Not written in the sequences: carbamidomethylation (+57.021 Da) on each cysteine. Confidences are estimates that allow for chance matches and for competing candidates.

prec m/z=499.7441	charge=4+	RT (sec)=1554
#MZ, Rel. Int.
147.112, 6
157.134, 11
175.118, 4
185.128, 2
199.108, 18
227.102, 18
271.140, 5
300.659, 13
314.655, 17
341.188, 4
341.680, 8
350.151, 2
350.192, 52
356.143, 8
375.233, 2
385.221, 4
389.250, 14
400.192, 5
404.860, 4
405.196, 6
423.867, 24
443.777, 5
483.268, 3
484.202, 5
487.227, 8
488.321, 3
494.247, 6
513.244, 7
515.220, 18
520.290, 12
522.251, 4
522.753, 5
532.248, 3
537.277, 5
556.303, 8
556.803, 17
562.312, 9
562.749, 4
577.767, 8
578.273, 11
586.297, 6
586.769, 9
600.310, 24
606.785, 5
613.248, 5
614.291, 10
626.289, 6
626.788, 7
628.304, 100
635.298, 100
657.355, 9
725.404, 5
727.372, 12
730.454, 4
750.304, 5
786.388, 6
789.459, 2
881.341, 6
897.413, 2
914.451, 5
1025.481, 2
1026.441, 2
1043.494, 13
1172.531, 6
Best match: IDRNEVPEEQEHMK[+114.0429]K
Certainty: 99%
Mass error: -0.3 ppm
Matched intensity: 68%
Bonds covered: 11 of 14
Source protein: 1-acyl-sn-glycerol-3-phosphate acyltransferase epsilon (Agpat5, Q9D1E8)
Taxon: Mus musculus
Marked peaks: 628.304 = b5+, 635.298 = y9++, 423.867 = y9+++, 600.310 = a5+, 199.108 = PE-CO internal, 227.102 = PE internal, 515.220 = DRNE internal, 314.655 = b5++, 389.250 = y2+, 1043.494 = y7+, 520.290 = y3+, 727.372 = b6+, 578.273 = y8-H2O++ isotope, 586.769 = y8++, 657.355 = y4+, 356.143 = PEE internal, 577.767 = y8-H2O++, 626.788 = y9-NH3++, 513.244 = y7-H2O++, 147.112 = y1+, 786.388 = y5+, 1172.531 = y8+, 626.289 = y9-H2O++, 400.192 = RNE internal, 750.304 = PEEQEH internal, 914.451 = y6+, 613.248 = PEEQE internal, 522.753 = y7++ isotope, 484.202 = PEEQ internal, 522.251 = y7++, 385.221 = b3+, 1025.481 = y7-H2O+

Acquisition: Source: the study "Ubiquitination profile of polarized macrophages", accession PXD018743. In terms of species, the sample is from Mus musculus. Sample details: material: macrophages; treatment: vehicle (PBS); extract: K-ε-GG ubiquitin remnant peptide enrichment. The protease used was trypsin. Setup: Q Exactive, HCD.